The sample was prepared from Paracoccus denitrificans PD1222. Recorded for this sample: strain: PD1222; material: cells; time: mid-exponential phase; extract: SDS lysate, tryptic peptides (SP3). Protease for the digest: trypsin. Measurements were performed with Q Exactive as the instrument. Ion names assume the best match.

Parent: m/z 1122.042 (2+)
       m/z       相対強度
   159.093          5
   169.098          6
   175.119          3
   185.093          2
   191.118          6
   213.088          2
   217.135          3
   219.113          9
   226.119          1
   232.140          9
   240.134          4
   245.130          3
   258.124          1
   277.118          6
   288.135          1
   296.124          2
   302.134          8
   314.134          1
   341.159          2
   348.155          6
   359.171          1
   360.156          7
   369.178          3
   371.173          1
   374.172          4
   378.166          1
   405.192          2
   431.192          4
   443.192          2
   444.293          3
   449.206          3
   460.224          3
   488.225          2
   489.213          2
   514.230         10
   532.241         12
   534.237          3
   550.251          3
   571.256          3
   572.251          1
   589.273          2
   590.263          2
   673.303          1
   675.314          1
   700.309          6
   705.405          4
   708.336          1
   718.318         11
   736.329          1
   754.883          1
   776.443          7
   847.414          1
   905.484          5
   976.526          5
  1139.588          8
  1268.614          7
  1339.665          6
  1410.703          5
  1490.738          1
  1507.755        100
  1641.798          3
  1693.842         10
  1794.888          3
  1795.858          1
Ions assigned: imm(W) (159.093) | int(PA) (169.098) | y1 (175.119) | a2 (191.118) | b2 (219.113) | y2 (232.140) | int(PAA) (240.134) | int(FE) (277.118) | int(TW) (288.135) | b3 (348.155) | int(FET-H2O) (360.156) | int(PAAE) (369.178) | int(FET) (378.166) | b4-H2O (431.192) | y4 (444.293) | b4 (449.206) | b5-H2O (532.241) | b5 (550.251) | y7 (705.405) | a6 (708.336) | b6-H2O (718.318) | b6 (736.329) | y8 (776.443) | y16++ (847.414) | y9 (905.484) | y10 (976.526) | y11 (1139.588) | y13 (1339.665) | y14 (1410.703) | y15-NH3 (1490.738) | y15 (1507.755) | y16 (1693.842) | y17 (1794.888)
Rank 1: AFETTWPAAEYAEAGGFLVGR (99%)
PTMs: none
Intensity explained: 76%
Protein's organism: Paracoccus denitrificans
Precursor neutral mass: 2242.069 Da
Residues the ladder does not order: A1-F2, A9-E10, G15-F17, L18-V19